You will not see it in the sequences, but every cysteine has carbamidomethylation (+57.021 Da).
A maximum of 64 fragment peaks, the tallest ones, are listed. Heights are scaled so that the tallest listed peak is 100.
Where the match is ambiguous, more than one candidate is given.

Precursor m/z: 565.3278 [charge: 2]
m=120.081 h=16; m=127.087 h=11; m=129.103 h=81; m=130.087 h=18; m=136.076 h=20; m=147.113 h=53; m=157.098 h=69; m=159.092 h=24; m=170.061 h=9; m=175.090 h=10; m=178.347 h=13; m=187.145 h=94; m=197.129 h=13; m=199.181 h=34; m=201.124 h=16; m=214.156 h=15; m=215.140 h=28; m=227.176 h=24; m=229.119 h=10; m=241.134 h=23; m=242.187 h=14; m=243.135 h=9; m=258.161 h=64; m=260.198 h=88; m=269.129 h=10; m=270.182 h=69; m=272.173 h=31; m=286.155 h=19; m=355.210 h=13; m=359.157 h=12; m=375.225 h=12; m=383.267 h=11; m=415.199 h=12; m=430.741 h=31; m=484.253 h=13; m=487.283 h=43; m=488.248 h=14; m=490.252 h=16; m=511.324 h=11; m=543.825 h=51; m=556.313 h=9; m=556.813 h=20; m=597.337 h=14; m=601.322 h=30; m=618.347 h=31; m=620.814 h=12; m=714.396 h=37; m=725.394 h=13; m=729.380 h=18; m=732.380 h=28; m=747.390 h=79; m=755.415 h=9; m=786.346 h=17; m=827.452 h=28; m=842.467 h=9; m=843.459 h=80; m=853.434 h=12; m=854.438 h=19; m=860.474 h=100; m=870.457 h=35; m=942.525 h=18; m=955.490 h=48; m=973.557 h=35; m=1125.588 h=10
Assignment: (carb)-LLIEKDDLK
Chance of being right: 90%
Alternative assignments: none
Chemical formula: C50H88N12O17
Theoretical neutral mass: 1128.6390 Da
Bonds covered: 8 of 8
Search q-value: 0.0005
Observed mass: 1128.641 Da
Residues the ladder does not order: none
Fragment assignments:
860.47,y7
260.20,y2
129.10,a1
747.39,y6
270.18,b2
157.10,b1
147.11,y1
487.28,y8 2+
870.46,b7
973.56,y8
199.18,internal-LI-CO
618.35,y5
430.74,y7 2+
601.32,y5-NH3
215.14,internal-IE-CO
227.18,internal-LI
556.81,prec-NH3 2+
729.38,y6-H2O
130.09,y1-NH3
490.25,y4
201.12,internal-DL-CO
242.19,a2
375.23,y3
359.16,internal-KDD
853.43,b7-NH3
383.27,b3
229.12,internal-DL
243.14,internal-IE
842.47,y7-H2O

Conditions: The sample is from Arabidopsis thaliana. Recorded for this sample: material: whole seedlings; time: 11 days old. Digestion enzyme: trypsin. Which instrument and fragmentation? Orbitrap Fusion Lumos and HCD.